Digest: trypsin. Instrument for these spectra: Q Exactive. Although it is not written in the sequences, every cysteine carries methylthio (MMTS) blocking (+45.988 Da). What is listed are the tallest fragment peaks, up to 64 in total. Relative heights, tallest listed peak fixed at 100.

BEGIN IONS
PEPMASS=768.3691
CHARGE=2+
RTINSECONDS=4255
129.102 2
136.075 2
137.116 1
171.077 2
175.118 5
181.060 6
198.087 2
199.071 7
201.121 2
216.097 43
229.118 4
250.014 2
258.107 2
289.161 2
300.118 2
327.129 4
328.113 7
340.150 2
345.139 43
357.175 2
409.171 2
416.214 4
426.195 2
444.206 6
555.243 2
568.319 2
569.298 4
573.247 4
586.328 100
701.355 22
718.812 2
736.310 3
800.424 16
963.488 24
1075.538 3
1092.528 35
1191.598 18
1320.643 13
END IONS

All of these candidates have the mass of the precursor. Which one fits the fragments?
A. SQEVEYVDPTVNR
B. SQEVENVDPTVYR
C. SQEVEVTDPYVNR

Selected: A, SQEVEYVDPTVNR. Compare the matched b and y ions: 14 for A, 9 for B and 10 for C.

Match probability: 0.99
Ion assignments:
- 136.075: imm(Y)
- 175.118: y1
- 198.087: b2-H2O
- 199.071: b2-NH3
- 201.121: internal TV
- 216.097: b2
- 229.118: internal EV
- 258.107: internal QE
- 289.161: y2
- 327.129: b3-H2O
- 328.113: b3-NH3
- 345.139: b3
- 357.175: internal QEV
- 416.214: a4
- 426.195: b4-H2O
- 444.206: b4
- 555.243: b5-H2O
- 568.319: y5-H2O
- 569.298: y5-NH3
- 573.247: b5
- 586.328: y5
- 701.355: y6
- 736.310: b6
- 800.424: y7
- 963.488: y8
- 1092.528: y9
- 1191.598: y10
- 1320.643: y11